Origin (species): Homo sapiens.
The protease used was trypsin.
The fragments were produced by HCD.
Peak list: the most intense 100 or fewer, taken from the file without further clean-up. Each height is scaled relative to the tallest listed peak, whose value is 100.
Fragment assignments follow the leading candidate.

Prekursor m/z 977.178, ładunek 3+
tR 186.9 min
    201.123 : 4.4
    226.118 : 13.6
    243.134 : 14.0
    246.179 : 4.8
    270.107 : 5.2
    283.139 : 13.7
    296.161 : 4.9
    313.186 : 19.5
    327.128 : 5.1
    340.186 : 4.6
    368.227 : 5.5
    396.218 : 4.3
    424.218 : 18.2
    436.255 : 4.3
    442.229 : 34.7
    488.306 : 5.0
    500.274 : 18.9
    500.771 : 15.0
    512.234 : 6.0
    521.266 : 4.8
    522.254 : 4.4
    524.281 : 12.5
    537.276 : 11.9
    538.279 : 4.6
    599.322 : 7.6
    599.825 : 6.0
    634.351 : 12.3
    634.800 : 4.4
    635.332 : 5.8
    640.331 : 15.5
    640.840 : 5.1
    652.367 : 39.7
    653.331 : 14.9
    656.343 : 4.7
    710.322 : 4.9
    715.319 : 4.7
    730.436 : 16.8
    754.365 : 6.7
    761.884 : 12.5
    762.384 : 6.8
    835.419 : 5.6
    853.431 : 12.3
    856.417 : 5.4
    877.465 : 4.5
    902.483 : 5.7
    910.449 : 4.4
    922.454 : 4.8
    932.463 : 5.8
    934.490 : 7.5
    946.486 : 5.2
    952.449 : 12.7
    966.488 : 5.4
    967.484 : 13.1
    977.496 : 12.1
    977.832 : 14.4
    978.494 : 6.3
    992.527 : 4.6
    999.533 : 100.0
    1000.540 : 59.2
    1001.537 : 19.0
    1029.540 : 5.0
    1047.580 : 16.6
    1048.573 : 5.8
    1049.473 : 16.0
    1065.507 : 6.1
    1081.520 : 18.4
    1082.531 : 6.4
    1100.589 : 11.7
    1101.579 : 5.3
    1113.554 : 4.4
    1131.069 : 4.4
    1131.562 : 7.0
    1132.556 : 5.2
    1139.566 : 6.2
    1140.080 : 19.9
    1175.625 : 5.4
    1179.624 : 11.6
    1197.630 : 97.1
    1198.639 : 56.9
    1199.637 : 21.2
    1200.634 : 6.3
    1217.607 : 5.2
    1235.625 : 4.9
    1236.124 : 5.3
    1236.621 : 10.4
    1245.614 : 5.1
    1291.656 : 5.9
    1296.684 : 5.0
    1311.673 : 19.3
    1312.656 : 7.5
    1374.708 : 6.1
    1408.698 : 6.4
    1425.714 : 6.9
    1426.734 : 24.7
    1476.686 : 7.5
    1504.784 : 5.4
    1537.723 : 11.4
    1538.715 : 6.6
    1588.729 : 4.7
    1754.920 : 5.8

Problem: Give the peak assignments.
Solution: y2 (246.179); y4 (488.306); y6 (730.436); y8 (902.483); y9 (999.533); y9^2 (500.274); y10 (1100.589); y11 (1197.630); y11^2 (599.322); y12 (1311.673); y12^2 (656.343); y13 (1425.714); y21^2 (1139.566); b3 (313.186); b4 (442.229); b6 (652.367); b8 (877.465); b9 (934.490); b10 (1047.580); b11 (1175.625); b14 (1504.784); y11-H2O (1179.624); y13-NH3 (1408.698); y21-NH3^2 (1131.069); y23-H2O^2 (1235.625); b3-NH3 (296.161); b4-H2O (424.218); b5-H2O (521.266); b5-NH3 (522.254); b6-H2O (634.351); b6-NH3 (635.332); b13-NH3 (1374.708); internal SL (201.123); internal PQ (226.118); internal LE (243.134); internal PGD (270.107); internal PQG (283.139); internal LEP (340.186); internal PLPQ (436.255); internal PGDLE (512.234); internal PQGIQ (524.281); y9^2 iso1 (500.771); y11^2 iso1 (599.825); y9 iso1 (1000.540); y9 iso2 (1001.537); y21-NH3^2 iso1 (1131.562); y11 iso1 (1198.639); y11 iso2 (1199.637); y11 iso3 (1200.634); y23-H2O^2 iso1 (1236.124); y23-H2O^2 iso2 (1236.621)

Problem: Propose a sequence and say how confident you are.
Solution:
  QALEPLPQGIQESLNNPTPGDLEEIVK - 99%

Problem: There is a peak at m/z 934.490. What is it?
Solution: The m/z 934.490 peak is b9, meaning the first 9 residues (QALEPLPQG), charge 1+.